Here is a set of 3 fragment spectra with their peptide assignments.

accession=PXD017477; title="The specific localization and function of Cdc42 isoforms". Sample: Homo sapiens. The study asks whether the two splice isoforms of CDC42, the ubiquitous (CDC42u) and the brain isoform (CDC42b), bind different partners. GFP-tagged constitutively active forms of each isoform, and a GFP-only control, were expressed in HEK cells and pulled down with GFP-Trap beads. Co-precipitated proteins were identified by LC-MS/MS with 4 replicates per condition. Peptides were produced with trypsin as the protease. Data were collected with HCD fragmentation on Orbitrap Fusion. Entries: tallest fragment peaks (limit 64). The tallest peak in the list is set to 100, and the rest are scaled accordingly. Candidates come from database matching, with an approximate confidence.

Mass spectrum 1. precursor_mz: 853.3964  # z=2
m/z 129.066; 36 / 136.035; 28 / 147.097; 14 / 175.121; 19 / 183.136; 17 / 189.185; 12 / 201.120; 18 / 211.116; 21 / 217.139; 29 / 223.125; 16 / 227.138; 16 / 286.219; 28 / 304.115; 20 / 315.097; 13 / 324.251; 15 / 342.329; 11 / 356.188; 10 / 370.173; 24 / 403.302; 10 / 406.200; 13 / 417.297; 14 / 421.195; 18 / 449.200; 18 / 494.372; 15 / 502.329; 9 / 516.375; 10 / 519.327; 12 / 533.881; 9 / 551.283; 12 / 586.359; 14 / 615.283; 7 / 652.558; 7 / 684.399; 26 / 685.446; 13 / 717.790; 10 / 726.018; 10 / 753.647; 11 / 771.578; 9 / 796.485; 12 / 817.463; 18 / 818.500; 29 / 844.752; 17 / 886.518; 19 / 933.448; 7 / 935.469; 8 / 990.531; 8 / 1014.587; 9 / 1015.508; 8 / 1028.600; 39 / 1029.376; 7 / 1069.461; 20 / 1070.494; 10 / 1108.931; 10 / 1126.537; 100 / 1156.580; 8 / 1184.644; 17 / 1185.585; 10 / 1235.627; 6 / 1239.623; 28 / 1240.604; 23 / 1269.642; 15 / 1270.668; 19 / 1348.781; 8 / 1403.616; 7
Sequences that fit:
- SESYIGGNCYILSGSR	0.90
Species: Homo sapiens
Ion assignments: 1126.537 -> y11, 1239.623 -> y12, 304.115 -> b3, 175.121 -> y1, 406.200 -> y4

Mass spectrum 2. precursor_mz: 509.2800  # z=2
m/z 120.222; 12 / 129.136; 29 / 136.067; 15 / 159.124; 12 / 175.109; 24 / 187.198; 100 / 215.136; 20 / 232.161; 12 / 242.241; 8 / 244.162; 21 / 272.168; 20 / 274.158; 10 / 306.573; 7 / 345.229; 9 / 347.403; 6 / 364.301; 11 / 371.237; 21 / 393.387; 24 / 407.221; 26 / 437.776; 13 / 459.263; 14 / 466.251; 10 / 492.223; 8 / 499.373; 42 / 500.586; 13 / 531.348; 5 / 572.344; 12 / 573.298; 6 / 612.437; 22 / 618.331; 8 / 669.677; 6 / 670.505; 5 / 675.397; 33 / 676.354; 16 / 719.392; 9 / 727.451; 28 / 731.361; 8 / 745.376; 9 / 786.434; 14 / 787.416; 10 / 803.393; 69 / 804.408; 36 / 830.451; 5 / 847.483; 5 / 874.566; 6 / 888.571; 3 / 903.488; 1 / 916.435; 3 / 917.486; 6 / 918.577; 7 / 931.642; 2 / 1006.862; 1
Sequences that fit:
- TLQCLNAVR	0.90
Species: Homo sapiens
Ion assignments: 215.136 -> b2, 459.263 -> y4, 572.344 -> y5

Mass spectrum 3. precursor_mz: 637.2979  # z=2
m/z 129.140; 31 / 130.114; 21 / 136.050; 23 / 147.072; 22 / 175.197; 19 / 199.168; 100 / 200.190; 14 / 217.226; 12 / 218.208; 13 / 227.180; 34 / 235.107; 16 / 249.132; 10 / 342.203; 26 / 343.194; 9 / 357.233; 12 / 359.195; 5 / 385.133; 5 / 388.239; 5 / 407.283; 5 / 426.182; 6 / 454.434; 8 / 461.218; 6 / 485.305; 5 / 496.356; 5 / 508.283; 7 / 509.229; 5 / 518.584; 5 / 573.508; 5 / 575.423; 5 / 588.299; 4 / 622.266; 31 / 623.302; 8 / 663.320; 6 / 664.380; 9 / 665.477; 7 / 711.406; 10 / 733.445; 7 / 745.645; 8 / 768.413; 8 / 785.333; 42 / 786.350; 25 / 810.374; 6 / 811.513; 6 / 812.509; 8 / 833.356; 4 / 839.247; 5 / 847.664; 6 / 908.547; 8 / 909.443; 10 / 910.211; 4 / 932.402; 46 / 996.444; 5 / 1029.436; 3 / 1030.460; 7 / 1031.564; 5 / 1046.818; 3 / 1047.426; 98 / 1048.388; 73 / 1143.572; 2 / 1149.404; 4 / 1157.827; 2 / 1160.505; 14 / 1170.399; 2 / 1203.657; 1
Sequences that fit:
- LLDFYNCTER	0.90
Species: Homo sapiens
Ion assignments: 1047.426 -> y8, 932.402 -> y7, 785.333 -> y6, 227.180 -> b2, 622.266 -> y5, 342.203 -> b3, 786.350 -> y6 13C, 1160.505 -> y9, 1029.436 -> y8-18